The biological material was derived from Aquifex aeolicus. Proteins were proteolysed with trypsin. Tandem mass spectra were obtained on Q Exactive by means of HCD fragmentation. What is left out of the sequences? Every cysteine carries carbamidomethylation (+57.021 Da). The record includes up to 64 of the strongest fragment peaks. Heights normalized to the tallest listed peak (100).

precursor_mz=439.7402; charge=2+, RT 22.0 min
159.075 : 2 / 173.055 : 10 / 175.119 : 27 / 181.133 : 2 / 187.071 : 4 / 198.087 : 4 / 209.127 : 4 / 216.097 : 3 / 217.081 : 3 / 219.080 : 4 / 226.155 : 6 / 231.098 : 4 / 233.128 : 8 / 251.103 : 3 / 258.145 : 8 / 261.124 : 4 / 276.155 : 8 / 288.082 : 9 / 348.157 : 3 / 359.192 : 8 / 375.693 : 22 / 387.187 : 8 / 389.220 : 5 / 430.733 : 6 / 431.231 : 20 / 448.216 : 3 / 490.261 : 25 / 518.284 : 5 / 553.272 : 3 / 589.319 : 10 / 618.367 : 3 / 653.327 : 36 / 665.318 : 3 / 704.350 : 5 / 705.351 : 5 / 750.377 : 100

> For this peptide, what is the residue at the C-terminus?
Arginine, written R.

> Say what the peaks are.
175.119 (y1), 490.261 (y4), 653.327 (y5), 750.377 (y6), 375.693 (y6(2+)), 226.155 (b2), 389.220 (b3), 209.127 (b2-17), 430.733 (p-18(2+)), 431.231 (p-17(2+)), 233.128 (int PY-28), 251.103 (int YS), 261.124 (int PY), 348.157 (int PYS)

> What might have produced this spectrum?
KPYSIDR
Conf.: 90%

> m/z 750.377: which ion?
The peak at m/z 750.377 is assigned to y6, which represents the last 6 residues (PYSIDR), charge 1+.

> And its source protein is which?
Argininosuccinate synthase (argG, O67213), residues 172 to 178.